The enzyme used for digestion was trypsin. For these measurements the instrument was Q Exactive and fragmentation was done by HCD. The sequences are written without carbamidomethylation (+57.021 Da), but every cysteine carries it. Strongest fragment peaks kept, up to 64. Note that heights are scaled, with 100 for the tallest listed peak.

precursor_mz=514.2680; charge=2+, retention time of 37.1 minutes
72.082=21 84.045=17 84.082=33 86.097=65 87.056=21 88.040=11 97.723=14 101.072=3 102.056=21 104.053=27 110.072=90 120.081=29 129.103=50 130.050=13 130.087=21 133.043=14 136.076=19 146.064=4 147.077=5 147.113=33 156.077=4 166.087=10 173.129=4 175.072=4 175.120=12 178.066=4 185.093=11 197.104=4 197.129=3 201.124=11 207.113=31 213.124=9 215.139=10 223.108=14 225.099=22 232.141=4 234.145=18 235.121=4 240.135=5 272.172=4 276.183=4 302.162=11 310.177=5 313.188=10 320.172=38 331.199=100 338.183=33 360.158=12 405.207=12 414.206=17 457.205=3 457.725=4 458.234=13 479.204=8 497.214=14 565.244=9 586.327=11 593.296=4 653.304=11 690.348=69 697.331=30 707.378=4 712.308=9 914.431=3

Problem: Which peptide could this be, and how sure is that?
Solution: ISHPFDPSK [99%]

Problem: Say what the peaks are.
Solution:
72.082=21[none] 84.045=17[none] 84.082=33[K-NH3 immonium] 86.097=65[L/I immonium] 87.056=21[none] 88.040=11[D immonium] 97.723=14[none] 101.072=3[none] 102.056=21[none] 104.053=27[none] 110.072=90[H immonium] 120.081=29[F immonium] 129.103=50[y1-H2O] 130.050=13[none] 130.087=21[y1-NH3] 133.043=14[none] 136.076=19[none] 146.064=4[none] 147.077=5[none] 147.113=33[y1] 156.077=4[none] 166.087=10[none] 173.129=4[a2] 175.072=4[none] 175.120=12[none] 178.066=4[none] 185.093=11[PS internal] 197.104=4[SH-CO internal] 197.129=3[none] 201.124=11[b2] 207.113=31[none] 213.124=9[none] 215.139=10[none] 223.108=14[none] 225.099=22[SH internal] 232.141=4[none] 234.145=18[y2] 235.121=4[HP internal] 240.135=5[none] 272.172=4[none] 276.183=4[none] 302.162=11[none] 310.177=5[none] 313.188=10[y3-H2O] 320.172=38[b3-H2O] 331.199=100[y3] 338.183=33[b3] 360.158=12[PFD internal] 405.207=12[none] 414.206=17[y7²⁺] 457.205=3[none] 457.725=4[y8²⁺] 458.234=13[none] 479.204=8[none] 497.214=14[HPFD internal] 565.244=9[none] 586.327=11[none] 593.296=4[y5] 653.304=11[none] 690.348=69[y6] 697.331=30[b6] 707.378=4[none] 712.308=9[none] 914.431=3[y8]

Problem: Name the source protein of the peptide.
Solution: Calponin-homology (CH) domain-containing protein (NEMVEDRAFT_v1g239614, A7RNL3), residues 1281 to 1289.